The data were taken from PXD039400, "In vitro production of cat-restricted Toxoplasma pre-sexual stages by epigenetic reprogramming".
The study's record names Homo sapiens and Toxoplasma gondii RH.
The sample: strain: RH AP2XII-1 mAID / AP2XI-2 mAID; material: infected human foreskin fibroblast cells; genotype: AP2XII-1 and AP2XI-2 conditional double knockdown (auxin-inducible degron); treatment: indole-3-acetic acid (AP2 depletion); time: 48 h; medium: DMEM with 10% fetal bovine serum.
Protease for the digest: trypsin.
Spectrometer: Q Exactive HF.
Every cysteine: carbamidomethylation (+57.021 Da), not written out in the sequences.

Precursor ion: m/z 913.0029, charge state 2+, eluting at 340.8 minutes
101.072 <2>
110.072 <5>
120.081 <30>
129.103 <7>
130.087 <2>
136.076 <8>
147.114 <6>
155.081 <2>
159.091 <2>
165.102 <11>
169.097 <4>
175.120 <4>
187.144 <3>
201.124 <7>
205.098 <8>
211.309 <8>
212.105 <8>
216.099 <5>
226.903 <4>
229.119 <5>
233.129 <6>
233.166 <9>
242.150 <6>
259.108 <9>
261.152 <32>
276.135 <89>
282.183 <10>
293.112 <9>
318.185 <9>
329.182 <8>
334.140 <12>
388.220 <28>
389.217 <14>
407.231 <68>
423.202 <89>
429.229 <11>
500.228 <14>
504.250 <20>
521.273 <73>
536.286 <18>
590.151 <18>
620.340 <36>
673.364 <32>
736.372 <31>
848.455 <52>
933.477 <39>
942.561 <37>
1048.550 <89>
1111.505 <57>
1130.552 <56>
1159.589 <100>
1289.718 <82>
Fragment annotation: y1 (147.114), y3 (407.231), y4 (521.273), y5 (620.340), y7 (848.455), y11 (1289.718), b2 (276.135), b3 (423.202), b4 (536.286), y1-H2O (129.103), y1-NH3 (130.087), y3-H2O (389.217), y4-NH3 (504.250), y10-NH3 (1159.589), b2-NH3 (259.108), int. SL (201.124), int. NP (212.105), int. QS (216.099), int. LD (229.119), int. IQ (242.150), int. IQS (329.182), Q immonium (101.072), F immonium (120.081), Y immonium (136.076)
Call: FQFIIQSLLDVNPYK 99%
Mods: none
Chemical formula: C88H133N19O23
Precursor mass error: +5.0 ppm
Matched intensity: 57%
Protein's organism: Toxoplasma gondii